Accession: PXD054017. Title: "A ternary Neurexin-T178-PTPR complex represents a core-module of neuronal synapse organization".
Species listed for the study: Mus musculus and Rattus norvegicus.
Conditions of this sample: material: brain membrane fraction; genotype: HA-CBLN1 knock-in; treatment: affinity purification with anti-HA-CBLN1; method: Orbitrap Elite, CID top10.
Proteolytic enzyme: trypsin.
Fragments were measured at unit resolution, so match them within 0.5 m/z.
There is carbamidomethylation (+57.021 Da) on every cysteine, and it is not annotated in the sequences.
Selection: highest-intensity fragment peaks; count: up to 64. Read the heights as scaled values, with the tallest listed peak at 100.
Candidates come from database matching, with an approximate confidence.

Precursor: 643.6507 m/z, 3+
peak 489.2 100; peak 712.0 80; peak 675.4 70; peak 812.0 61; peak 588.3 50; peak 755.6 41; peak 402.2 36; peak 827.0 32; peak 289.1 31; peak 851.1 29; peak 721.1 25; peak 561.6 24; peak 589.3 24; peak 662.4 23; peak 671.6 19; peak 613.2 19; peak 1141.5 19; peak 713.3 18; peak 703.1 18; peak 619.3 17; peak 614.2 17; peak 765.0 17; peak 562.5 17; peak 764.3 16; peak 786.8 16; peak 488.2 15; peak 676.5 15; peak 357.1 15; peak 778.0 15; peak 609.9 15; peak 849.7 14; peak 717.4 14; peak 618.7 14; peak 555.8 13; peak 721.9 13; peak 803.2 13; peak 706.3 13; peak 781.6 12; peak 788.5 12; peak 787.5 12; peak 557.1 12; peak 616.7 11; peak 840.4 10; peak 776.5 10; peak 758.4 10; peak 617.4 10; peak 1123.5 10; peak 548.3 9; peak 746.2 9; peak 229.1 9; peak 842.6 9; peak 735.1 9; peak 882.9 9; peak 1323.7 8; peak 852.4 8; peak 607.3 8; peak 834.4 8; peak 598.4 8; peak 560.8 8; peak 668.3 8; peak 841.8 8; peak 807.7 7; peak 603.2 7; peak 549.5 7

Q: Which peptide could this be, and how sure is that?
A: DIQMTQSSSYLSVSLGGR (prob. 99%)

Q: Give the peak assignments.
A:
489.2 y5
712.0 b13-H2O++
675.4 y7
812.0 b15-H2O++
588.3 y6
755.6 b14-H2O++
402.2 y4
289.1 y3
851.1 y16++
721.1 b13++ or y14++
671.6 b12++
1141.5 b10
764.3 b14++
786.8 y15++
488.2 b4
676.5 y7 13C
357.1 b3
778.0 y15-H2O++
849.7 b16++
717.4 b6
788.5 y8
840.4 b16-H2O++
229.1 b2
841.8 y16-H2O++